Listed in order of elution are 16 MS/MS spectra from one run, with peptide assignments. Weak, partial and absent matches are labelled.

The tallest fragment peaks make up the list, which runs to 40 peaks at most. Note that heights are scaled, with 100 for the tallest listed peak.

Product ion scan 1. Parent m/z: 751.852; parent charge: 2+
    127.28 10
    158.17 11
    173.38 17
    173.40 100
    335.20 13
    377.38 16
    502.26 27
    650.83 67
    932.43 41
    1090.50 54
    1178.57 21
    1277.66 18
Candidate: SDPLGTTEAEPETR
Confidence in the match: 90%
Fragment matches: 650.83 -> y12++, 1090.50 -> y10, 932.43 -> y8, 502.26 -> y4

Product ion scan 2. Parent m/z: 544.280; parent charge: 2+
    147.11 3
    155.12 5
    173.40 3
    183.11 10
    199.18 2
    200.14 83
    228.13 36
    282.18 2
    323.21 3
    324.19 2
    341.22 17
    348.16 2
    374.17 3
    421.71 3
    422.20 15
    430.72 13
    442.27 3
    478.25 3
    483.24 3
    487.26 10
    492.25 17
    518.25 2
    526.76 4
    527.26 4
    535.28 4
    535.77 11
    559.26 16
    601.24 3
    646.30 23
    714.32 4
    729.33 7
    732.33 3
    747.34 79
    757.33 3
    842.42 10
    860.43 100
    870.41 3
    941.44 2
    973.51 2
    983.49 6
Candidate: NLLTSHGW(diox)K
Confidence in the match: 90%
Fragment matches: 860.43 -> y7, 200.14 -> a2, 747.34 -> y6, 228.13 -> b2, 646.30 -> y5, 341.22 -> b3, 559.26 -> y4, 422.20 -> y3, 430.72 -> y7++, 535.77 -> precursor-NH3++, 842.42 -> y7-H2O, 487.26 -> y8++, 729.33 -> y6-H2O, 535.28 -> precursor-H2O++, 374.17 -> y6++, 421.71 -> y7-H2O++, 478.25 -> y8-H2O++, 147.11 -> y1, 442.27 -> b4, 323.21 -> b3-H2O, 973.51 -> y8, 941.44 -> b8, 348.16 -> y2-NH3, 324.19 -> b3-NH3

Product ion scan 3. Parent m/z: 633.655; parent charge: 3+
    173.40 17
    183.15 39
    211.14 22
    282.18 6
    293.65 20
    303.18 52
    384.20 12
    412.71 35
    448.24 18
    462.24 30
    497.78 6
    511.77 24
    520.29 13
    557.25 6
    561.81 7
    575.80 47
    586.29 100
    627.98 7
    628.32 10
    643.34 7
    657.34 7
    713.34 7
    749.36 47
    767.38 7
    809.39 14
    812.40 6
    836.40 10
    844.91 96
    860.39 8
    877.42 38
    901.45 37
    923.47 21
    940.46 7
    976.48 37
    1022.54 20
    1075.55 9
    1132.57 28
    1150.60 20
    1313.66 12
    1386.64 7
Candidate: PLANAYHGVVQYPADQR
Confidence in the match: 99%
Fragment matches: 586.29 -> y5, 844.91 -> y15++, 303.18 -> y2, 575.80 -> b11++, 749.36 -> y6, 183.15 -> a2, 877.42 -> y7, 976.48 -> y8, 901.45 -> y16++, 412.71 -> b8++, 462.24 -> b9++, 1132.57 -> y10, 511.77 -> b10++, 211.14 -> b2, 923.47 -> b9, 1022.54 -> b10, 293.65 -> y5++, 1150.60 -> b11, 809.39 -> y14++, 1313.66 -> b12, 384.20 -> b7++, 836.40 -> y15-NH3++, 628.32 -> precursor-NH3+++ isotope, 1075.55 -> y9, 860.39 -> y7-NH3, 657.34 -> b12++, 767.38 -> b7, 627.98 -> precursor-NH3+++, 282.18 -> b3

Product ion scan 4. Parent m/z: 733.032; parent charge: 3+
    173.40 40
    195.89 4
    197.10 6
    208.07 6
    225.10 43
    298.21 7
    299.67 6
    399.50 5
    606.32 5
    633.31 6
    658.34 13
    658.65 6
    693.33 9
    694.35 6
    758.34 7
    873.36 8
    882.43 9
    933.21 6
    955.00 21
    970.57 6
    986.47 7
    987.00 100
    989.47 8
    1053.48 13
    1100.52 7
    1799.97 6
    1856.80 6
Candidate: SHPIVQGQHININ(deam)SFTM(ox)TR
Confidence in the match: 85%
Fragment matches: 987.00 -> y17++, 225.10 -> b2, 955.00 -> y17-CH4SO++, 658.34 -> y17+++, 873.36 -> y7, 758.34 -> y6, 986.47 -> y8, 1100.52 -> y9, 197.10 -> a2, 694.35 -> y6-CH4SO, 606.32 -> b11++

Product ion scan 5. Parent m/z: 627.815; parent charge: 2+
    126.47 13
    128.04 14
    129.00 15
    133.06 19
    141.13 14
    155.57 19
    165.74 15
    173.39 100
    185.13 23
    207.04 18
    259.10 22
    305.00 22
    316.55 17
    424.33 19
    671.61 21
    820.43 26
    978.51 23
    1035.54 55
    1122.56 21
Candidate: ALLAAHGWSAGSGG
Confidence in the match: 85%
Fragment matches: 1035.54 -> b11, 820.43 -> b8, 185.13 -> b2, 978.51 -> b10, 259.10 -> y4-H2O, 1122.56 -> b12, 133.06 -> y2

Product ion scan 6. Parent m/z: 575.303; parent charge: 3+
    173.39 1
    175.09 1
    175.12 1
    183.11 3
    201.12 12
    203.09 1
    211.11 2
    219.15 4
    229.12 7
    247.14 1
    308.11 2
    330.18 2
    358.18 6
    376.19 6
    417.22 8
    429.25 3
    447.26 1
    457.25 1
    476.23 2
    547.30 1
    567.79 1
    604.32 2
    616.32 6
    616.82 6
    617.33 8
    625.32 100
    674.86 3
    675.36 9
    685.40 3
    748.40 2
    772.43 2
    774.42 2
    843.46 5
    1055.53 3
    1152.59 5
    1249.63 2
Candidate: no confident match

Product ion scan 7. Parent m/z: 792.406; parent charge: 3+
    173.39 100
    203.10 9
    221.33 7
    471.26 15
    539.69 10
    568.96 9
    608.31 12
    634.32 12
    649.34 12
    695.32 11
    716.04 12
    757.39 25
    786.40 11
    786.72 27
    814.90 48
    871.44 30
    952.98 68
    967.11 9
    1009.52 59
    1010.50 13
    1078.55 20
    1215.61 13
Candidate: NDKLYIN(deam)AGGIHGSGLSVTSGWK
Confidence in the match: 90%
Fragment matches: 952.98 -> y19++, 1009.52 -> y20++, 814.90 -> y17++, 871.44 -> y18++, 786.72 -> precursor-NH3+++, 757.39 -> y16++, 1078.55 -> y11, 471.26 -> b4, 1215.61 -> y12, 634.32 -> b5, 608.31 -> y12++, 649.34 -> b12++, 786.40 -> precursor-H2O+++

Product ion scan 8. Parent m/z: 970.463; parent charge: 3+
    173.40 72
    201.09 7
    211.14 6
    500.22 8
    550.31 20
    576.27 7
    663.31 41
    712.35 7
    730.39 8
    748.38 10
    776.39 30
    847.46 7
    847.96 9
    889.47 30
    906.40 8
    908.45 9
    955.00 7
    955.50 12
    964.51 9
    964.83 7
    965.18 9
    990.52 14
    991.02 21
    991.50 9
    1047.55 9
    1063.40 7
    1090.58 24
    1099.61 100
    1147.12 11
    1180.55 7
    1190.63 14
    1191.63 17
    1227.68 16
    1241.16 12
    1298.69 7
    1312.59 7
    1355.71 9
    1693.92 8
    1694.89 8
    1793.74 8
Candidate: FSPTTTLSNC(cam)AMN(deam)GAQQPILLSTDQGR
Confidence in the match: 80%
Also possible: FSPTTTLSN(deam)C(cam)AMNGAQQPILLSTDQGR (confidence 5%)
Fragment matches (first sequence): 1099.61 -> y10, 663.31 -> y6, 776.39 -> y7, 889.47 -> y8, 550.31 -> y10++, 1227.68 -> y11, 748.38 -> b7, 1355.71 -> y12, 730.39 -> b7-H2O, 1793.74 -> b17-NH3, 576.27 -> y5, 211.14 -> PI internal

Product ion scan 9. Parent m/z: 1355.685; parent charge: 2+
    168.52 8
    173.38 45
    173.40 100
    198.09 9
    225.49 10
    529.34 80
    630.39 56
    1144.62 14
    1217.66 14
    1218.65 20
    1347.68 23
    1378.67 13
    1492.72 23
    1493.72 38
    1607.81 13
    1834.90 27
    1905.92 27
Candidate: VISLQTYANNIDSM(ox)ASN(deam)QITPTAIK
Confidence in the match: 50%
Also possible: VISLQTYANNIDSM(ox)ASNQ(deam)ITPTAIK (confidence 35%)
The fragments leave the site open.
Fragment matches (first sequence): 529.34 -> y5, 630.39 -> y6, 1493.72 -> y14, 1905.92 -> y18, 1834.90 -> y17, 1218.65 -> b11 isotope, 1217.66 -> b11, 1144.62 -> y11

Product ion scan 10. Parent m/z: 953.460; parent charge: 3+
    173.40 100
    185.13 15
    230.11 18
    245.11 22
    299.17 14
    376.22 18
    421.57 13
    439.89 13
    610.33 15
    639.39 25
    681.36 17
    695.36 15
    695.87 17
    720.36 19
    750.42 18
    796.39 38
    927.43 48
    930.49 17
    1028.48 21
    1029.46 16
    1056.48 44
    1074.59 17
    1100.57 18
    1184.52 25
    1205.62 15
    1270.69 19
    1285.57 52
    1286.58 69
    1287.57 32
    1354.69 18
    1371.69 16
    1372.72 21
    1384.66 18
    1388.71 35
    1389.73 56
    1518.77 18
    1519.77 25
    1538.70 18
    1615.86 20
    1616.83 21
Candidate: ALNLNLQYANGNTSVTQEMDAYASAAK
Confidence in the match: 99%
Fragment matches: 1286.58 -> y12 isotope, 1285.57 -> y12, 927.43 -> y9, 1056.48 -> y10, 796.39 -> y8, 639.39 -> b6, 1184.52 -> y11, 376.22 -> y4, 230.11 -> ASA internal, 1384.66 -> y13, 750.42 -> b7-NH3, 681.36 -> y7, 930.49 -> b8, 185.13 -> b2, 610.33 -> y6, 299.17 -> b3

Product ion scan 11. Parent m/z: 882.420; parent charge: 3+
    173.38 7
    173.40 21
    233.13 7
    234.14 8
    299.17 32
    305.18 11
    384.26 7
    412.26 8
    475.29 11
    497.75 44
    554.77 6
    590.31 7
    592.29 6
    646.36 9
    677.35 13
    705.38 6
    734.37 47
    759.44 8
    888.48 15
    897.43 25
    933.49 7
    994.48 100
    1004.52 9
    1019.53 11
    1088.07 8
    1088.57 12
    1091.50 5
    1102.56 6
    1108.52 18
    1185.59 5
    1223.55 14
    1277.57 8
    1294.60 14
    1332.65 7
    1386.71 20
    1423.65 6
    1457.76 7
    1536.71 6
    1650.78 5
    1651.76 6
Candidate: IGQISFLEMTTEADNPYGSDGLASK selected as M+1
Confidence in the match: 99%
Fragment matches: 994.48 -> y10, 734.37 -> y8, 497.75 -> y10++, 299.17 -> b3, 897.43 -> y9, 1108.52 -> y11, 888.48 -> b8, 1294.60 -> y13, 1223.55 -> y12, 677.35 -> y7, 1019.53 -> b9, 475.29 -> y5, 305.18 -> y3, 646.36 -> b6, 759.44 -> b7, 412.26 -> b4, 234.14 -> y2, 1277.57 -> y13-NH3, 590.31 -> y6, 384.26 -> a4, 1332.65 -> b12-H2O, 1102.56 -> b10-H2O, 554.77 -> y11++, 1091.50 -> y11-NH3, 1650.78 -> b15

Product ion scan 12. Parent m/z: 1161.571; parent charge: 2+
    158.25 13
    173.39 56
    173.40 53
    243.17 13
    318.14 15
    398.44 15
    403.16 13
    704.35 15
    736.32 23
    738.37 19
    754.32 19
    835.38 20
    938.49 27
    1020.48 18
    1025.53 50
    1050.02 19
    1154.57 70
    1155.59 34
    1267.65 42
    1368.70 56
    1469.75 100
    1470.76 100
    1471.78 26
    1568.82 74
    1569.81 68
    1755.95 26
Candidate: SYTTDSVVTTLQ(deam)SSLQQTAYK
Confidence in the match: 90%
Fragment matches: 1470.76 -> y13 isotope, 1469.75 -> y13, 1568.82 -> y14, 1154.57 -> y10, 1368.70 -> y12, 1025.53 -> y9, 1267.65 -> y11, 938.49 -> y8, 736.32 -> b7-H2O, 835.38 -> b8-H2O, 754.32 -> b7, 738.37 -> y6

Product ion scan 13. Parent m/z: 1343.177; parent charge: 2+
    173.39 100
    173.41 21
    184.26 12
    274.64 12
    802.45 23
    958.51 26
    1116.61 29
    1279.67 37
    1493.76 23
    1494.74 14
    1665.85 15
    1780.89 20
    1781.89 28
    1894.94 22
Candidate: FVESGGTLIDTADVYSAGVSEQIIGR selected as M+1
Confidence in the match: 90%
Fragment matches: 1279.67 -> y12, 1116.61 -> y11, 1781.89 -> y17 isotope, 958.51 -> y9, 802.45 -> y7, 1493.76 -> y14, 1780.89 -> y17, 1665.85 -> y16

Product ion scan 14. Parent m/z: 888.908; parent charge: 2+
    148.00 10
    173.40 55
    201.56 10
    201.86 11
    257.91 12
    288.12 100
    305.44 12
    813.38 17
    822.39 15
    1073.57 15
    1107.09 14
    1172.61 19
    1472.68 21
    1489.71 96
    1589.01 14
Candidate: EGLASAFHLFVDSDPGD
Confidence in the match: 90%
Fragment matches: 288.12 -> y3, 1489.71 -> b14, 1172.61 -> b11, 813.38 -> b8, 822.39 -> b16++

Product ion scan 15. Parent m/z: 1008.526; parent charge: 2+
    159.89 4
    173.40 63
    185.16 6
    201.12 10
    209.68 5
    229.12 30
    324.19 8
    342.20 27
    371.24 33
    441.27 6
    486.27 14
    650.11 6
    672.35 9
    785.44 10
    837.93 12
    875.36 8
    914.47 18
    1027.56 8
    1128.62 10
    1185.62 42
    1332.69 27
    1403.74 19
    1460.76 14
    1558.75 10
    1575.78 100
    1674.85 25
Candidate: EVLVN(deam)GAFGTIELWDPVR
Confidence in the match: 90%
Fragment matches: 1575.78 -> y14, 1185.62 -> y10, 371.24 -> y3, 229.12 -> b2, 1332.69 -> y11, 342.20 -> b3, 1674.85 -> y15, 1403.74 -> y12, 914.47 -> y7, 1460.76 -> y13, 486.27 -> y4, 837.93 -> y15++, 201.12 -> a2, 1558.75 -> y14-NH3, 785.44 -> y6, 1128.62 -> y9, 672.35 -> y5, 1027.56 -> y8, 324.19 -> b3-H2O, 441.27 -> b4

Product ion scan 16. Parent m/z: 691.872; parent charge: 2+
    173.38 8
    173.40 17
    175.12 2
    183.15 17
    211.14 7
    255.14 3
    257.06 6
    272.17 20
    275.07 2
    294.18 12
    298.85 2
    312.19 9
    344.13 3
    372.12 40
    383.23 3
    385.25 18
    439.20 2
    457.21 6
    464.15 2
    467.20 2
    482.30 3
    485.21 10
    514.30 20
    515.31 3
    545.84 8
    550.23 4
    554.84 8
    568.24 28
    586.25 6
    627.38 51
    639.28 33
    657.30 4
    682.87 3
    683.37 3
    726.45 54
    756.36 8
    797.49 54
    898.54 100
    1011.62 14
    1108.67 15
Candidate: (fo)-MDPITAVIEIPR
Confidence in the match: 85%
Fragment matches: 898.54 -> y8, 726.45 -> y6, 797.49 -> y7, 627.38 -> y5, 372.12 -> b3, 639.28 -> b6-H2O, 568.24 -> b5-H2O, 514.30 -> y4, 272.17 -> y2, 385.25 -> y3, 183.15 -> PI-CO internal, 1108.67 -> y10, 1011.62 -> y9, 294.18 -> PIT-H2O internal, 485.21 -> b4, 312.19 -> PIT internal, 756.36 -> b7, 554.84 -> y10++, 545.84 -> y10-H2O++, 211.14 -> PI internal, 586.25 -> b5, 257.06 -> b2-H2O, 457.21 -> a4, 657.30 -> b6, 383.23 -> PITA internal, 255.14 -> y2-NH3, 683.37 -> precursor-H2O++ isotope, 482.30 -> PITAV internal, 682.87 -> precursor-H2O++, 344.13 -> a3, 275.07 -> b2, 175.12 -> y1, 467.20 -> b4-H2O

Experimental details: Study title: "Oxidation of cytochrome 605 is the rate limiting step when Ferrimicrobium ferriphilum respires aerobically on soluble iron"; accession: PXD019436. Organism(s): Ferrimicrobium acidiphilum DSM 19497. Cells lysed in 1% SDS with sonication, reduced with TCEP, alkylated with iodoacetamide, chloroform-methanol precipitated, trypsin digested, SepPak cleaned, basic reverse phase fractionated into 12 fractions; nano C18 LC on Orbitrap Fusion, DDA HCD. Sample details: run type: fraction series; strain: DSM 19497; material: cells; fraction: basic reverse phase fraction 11. The digestion used trypsin. Which instrument and fragmentation? Orbitrap Fusion and HCD.